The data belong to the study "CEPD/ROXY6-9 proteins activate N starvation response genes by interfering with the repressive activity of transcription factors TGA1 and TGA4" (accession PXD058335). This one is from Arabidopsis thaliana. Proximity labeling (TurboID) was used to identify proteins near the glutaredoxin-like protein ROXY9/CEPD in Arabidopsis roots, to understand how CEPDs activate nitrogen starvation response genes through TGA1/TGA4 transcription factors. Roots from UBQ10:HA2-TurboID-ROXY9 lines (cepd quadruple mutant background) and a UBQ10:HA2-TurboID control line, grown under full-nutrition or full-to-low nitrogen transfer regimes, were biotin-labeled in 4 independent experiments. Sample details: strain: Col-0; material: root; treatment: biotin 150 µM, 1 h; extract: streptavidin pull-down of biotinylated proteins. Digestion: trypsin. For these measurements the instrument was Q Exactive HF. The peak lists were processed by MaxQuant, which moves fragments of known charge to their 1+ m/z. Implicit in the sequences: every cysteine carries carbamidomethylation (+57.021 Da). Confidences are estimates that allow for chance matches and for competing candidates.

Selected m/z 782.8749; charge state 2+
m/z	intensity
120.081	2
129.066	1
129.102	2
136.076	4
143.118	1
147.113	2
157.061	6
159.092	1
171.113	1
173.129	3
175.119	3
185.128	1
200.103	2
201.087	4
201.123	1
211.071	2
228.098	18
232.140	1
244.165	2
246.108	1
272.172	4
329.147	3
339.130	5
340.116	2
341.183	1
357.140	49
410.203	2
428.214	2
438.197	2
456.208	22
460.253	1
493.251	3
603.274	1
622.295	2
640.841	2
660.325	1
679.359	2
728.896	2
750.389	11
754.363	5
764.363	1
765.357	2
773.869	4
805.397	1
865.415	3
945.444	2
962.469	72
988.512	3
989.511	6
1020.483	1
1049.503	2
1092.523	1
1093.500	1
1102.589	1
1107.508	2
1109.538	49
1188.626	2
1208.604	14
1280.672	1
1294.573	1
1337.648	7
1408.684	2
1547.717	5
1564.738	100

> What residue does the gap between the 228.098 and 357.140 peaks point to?
Gap: 129.042 | Match: glutamate (E) | Residue mass: 129.043

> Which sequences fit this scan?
{"[+27.9949]-QAEVFPDKENFGR": 0.90}

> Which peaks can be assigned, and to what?
imm(F): 120.081
a1+: 129.066
b1+: 157.061
y1+: 175.119
a2+: 200.103
int AE: 201.087
b2-NH3+: 211.071
b2+: 228.098
y2+: 232.140
a3+: 329.147
b3-H2O+: 339.130
b3-NH3+: 340.116
int PDK: 341.183
b3+: 357.140
a4+: 428.214
b4-H2O+: 438.197
b4+: 456.208
y4+: 493.251
b5+: 603.274
y5+: 622.295
y11-H2O++: 660.325
y6+: 750.389
precursor-H2O++: 773.869
y7+: 865.415
y8-NH3+: 945.444
y8+: 962.469
y9+: 1109.538
y10+: 1208.604
y11+: 1337.648
y12+: 1408.684
precursor+: 1564.738

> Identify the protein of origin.
Methylcrotonoyl-CoA carboxylase beta chain, mitochondrial (MCCB, Q9LDD8), residues 199 to 211; it is shared, with other genes numbering 1.

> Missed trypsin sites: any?
1, namely after K8.